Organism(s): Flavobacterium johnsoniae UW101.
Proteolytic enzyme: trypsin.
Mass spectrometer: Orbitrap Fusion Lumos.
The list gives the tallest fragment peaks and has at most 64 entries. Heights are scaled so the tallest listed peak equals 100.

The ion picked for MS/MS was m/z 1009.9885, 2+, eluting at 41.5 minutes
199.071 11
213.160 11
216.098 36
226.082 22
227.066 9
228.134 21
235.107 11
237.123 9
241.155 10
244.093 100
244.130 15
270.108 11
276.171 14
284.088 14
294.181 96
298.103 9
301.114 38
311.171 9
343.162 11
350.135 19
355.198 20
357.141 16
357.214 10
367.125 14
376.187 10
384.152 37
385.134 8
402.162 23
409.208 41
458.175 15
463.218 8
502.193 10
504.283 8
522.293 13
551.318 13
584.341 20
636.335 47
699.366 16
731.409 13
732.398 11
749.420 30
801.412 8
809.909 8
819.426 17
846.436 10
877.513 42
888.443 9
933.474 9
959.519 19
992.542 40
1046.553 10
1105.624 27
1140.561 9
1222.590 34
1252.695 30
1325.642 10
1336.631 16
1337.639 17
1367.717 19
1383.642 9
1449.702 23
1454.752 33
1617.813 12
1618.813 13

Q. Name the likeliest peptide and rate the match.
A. NEGTYSDFIDKINIDFK
Chance of being right: 99%
Close rivals: none in contention

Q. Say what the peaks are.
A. 244.093 b2+; 294.181 y2+; 636.335 y5+; 877.513 y7+; 409.208 y3+; 992.542 y8+; 301.114 b3+; 384.152 b4-H2O+; 216.098 a2+; 1454.752 y12+; 1252.695 y10+; 749.420 y6+; 1105.624 y9+; 402.162 b4+; 226.082 b2-H2O+; 228.134 int(IN); 1367.717 y11+; 350.135 int(SDF); 244.130 int(DK); 284.088 b3-NH3+; 276.171 y2-H2O+; 522.293 y4+; 1618.813 y13+ isotope; 731.409 y6-H2O+; 1617.813 y13+; 732.398 y6-NH3+; 343.162 int(NID); 357.214 int(IDK); 376.187 int(DFI); 1383.642 b12+; 227.066 b2-NH3+; 888.443 y15++; 463.218 int(SDFI); 385.134 b4-NH3+; 504.283 y4-H2O+

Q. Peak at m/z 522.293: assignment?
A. The identity of the m/z 522.293 peak is y4+: the last 4 residues (IDFK), charge 1+.

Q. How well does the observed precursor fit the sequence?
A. Theoretical m/z 1009.9889; mass error -0.4 ppm.

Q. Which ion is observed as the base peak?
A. That peak, m/z 244.093, is b2+: the first 2 residues (NE), charge 1+.

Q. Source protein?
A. Uncharacterized protein (Fjoh_2068, A5FI74), residues 105 to 121.